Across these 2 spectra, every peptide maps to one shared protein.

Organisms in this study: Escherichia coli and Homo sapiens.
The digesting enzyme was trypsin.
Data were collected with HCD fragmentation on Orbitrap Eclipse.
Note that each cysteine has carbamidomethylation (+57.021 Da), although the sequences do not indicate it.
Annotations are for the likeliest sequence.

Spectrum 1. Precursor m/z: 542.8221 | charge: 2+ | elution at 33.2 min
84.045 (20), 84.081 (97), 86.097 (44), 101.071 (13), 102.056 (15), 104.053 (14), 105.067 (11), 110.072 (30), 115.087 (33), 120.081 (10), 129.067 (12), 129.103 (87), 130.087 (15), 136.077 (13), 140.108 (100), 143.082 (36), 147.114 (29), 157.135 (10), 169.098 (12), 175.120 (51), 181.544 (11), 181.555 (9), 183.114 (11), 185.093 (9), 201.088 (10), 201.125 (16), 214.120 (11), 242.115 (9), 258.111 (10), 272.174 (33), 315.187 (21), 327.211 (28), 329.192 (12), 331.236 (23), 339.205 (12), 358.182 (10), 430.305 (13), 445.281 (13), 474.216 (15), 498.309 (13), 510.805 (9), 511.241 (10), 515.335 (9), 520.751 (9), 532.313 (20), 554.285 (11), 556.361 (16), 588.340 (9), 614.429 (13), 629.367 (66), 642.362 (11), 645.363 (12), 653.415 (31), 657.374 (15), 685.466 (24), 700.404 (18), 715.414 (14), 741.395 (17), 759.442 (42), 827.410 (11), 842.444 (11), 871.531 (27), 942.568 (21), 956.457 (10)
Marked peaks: immonium K-NH3 (84.081), y1-H2O+ (129.103), b2+ (143.082), a2+ (115.087), y1+ (147.114), y7+ (871.531), y5+ (685.466), y2+ (331.236), y8+ (942.568), immonium E-H2O (84.045), immonium E (102.056), y1-NH3+ (130.087), y4+ (614.429), y3+ (430.305), b3+ (214.120)
Call: AAAGEAK(prop)VK(prop)K - 0.90

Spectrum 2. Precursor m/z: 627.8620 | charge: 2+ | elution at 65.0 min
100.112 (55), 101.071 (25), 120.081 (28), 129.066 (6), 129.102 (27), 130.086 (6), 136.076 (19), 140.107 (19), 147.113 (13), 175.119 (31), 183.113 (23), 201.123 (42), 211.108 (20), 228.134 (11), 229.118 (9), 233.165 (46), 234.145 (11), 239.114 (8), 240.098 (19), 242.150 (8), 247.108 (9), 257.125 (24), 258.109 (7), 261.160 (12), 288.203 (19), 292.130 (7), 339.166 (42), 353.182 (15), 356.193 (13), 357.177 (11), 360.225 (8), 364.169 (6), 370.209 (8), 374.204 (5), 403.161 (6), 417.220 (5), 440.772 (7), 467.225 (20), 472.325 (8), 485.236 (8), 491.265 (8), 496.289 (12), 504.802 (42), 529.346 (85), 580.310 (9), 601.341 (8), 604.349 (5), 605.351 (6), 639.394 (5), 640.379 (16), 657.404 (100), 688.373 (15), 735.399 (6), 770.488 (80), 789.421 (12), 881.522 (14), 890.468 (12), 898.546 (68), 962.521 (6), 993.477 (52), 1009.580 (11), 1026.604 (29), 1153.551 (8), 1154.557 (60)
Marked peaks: y5+ (657.404), y4+ (529.346), y6+ (770.488), y7+ (898.546), b3-H2O+ (339.166), a2+ (201.123), y1+ (175.119), y8+ (1026.604), immonium Q (101.071), int QQ (257.125), b4-H2O+ (467.225), b2-H2O+ (211.108), y2+ (288.203), y5-NH3+ (640.379), y7-NH3+ (881.522), int VQQ (356.193), int VQ (228.134), b3+ (357.177), y8-NH3+ (1009.580), b5-H2O+ (580.310), b2+ (229.118), int QL (242.150), int QQL (370.209), y3+ (472.325), b4+ (485.236)
Call: EVQQLQGK(prop)IR - 0.90

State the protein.
Ribosome-binding protein 1 (RRBP1, Q9P2E9, Homo sapiens).

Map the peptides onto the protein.
AAAGEAKVKK (737-746), EVQQLQGKIR (772-781).

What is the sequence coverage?
Covered: 20 of 1410 residues = 1%.